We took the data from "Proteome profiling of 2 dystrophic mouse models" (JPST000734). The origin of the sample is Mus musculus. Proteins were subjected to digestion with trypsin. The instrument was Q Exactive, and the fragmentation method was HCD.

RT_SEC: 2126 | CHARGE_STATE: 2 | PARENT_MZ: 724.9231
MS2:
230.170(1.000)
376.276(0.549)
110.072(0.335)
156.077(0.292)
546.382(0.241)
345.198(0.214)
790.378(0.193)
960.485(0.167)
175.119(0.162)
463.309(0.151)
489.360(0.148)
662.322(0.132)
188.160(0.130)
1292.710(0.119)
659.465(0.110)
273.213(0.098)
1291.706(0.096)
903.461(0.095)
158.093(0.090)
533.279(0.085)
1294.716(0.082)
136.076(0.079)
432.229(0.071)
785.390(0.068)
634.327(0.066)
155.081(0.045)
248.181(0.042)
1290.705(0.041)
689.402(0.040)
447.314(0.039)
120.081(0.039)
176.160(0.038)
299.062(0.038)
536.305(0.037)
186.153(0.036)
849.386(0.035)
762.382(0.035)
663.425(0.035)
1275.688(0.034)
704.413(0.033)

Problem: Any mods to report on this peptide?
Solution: Yes. To report: a TMT 6/10/11-plex tag on the N-terminus and a TMT 6/10/11-plex tag on K9.

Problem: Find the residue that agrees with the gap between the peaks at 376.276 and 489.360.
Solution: Observed difference: 113.084. Matching residue: leucine or isoleucine (L/I). Residue mass: 113.084.

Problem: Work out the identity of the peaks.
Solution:
y1 +K(+229.16)	376.276
y2 +I	489.360
y3 +G	546.382
y4 +L	659.465
b1 +(+229.16)-D	345.198
b2 +S	432.229
b3 +T	533.279
b4 +E	662.322
b5 +Q	790.378
b6 +L	903.461
b7 +G	960.485
a4	634.327
a5	762.382
whole tag	230.170

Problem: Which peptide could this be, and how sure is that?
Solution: (+229.16)-DSTEQLGIK(+229.16) [0.99]

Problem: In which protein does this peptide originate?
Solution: Ligand of Numb protein X 2 (Lnx2, Q91XL2), residues 345 to 353.

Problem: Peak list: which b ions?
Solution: b1, b2, b3, b4, b5, b6 and b7.

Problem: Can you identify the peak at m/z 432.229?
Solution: The peak at m/z 432.229 is b2: the first 2 residues (DS), charge 1+.

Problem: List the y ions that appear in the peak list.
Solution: y1, y2, y3 and y4.